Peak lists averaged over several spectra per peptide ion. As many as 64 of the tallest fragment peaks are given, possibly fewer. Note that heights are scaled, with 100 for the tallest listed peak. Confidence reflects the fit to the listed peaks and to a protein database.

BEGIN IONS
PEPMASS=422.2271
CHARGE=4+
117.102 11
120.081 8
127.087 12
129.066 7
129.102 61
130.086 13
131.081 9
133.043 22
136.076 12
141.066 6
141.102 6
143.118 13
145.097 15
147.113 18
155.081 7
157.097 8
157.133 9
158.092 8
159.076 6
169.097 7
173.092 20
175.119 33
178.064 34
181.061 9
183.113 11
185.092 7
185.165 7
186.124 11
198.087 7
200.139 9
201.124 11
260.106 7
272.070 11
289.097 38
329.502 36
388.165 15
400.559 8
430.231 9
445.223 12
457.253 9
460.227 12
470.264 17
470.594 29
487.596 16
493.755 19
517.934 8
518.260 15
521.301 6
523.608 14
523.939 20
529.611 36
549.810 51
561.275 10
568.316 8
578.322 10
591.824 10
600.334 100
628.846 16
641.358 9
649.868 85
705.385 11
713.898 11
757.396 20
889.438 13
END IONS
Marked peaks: y11++ = 600.334, y12++ = 649.868, y10++ = 549.810, y14+++ = 529.611, y1 = 175.119, imm C(cam) = 133.043, y7 = 757.396, b3 = 388.165, y4 = 460.227, y13-NH3++ = 705.385, y13++ = 713.898, y5 = 561.275, y11-NH3++ = 591.824, y8++ = 457.253, y12-NH3++ = 641.358, y1-NH3 = 158.092, y11+++ = 400.559, b2 = 260.106, y9++ = 521.301
Proposed sequence: VC[Carbamidomethyl]QVTGKRPVTGNNR (secure)
PTMs: carbamidomethylation on C2; Matched intensity: 42%; Residues the ladder does not order: P9-V10, G12-N14

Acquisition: The specimen is from Escherichia coli. Spectra were acquired by HCD fragmentation.